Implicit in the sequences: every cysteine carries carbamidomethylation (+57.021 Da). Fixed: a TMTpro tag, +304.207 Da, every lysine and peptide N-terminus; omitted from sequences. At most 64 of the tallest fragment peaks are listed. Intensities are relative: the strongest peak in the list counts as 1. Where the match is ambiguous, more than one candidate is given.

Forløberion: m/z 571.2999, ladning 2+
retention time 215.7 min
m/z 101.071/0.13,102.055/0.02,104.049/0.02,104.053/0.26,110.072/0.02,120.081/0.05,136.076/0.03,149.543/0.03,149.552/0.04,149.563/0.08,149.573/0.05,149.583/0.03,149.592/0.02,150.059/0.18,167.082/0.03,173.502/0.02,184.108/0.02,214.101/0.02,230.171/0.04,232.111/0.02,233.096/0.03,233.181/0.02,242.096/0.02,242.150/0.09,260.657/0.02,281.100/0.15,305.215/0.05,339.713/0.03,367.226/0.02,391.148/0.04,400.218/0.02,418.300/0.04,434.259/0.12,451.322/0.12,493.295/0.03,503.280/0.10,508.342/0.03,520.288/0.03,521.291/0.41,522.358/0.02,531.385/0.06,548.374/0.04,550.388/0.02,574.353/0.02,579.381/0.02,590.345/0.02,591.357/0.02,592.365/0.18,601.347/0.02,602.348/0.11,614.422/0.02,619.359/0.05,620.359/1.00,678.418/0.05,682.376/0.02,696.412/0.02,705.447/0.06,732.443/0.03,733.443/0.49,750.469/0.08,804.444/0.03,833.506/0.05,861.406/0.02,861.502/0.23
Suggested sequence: ESVLQMM, confident, 99%
Molecular formula: C42[13C]7H85N9[15N]2O15S2
Calculated mass: 1140.5844 Da
Precursor error: +0.8 ppm
Backbone bonds with an ion: 6 of 6
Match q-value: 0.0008
Source protein: Lon protease homolog, mitochondrial (Lonp1, Q8CGK3)
Residues: 301-307
Measured neutral mass: 1140.585 Da
Cleavage: one end was not made by the enzyme
Annotation:
101.07,imm(Q)
102.06,imm(E)
104.05,imm(M)
150.06,y1
242.15,int(LQ)
281.10,y2
305.22,tag ion
391.15,y3-18
434.26,b1
493.30,a2
503.28,b2-18
521.29,b2
592.37,a3
602.35,b3-18
620.36,b3
705.45,a4
733.44,b4
833.51,a5
861.50,b5

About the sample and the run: The sample was taken from Mus musculus. The protease used was trypsin. MS2 spectra: HCD, acquired on Orbitrap Fusion.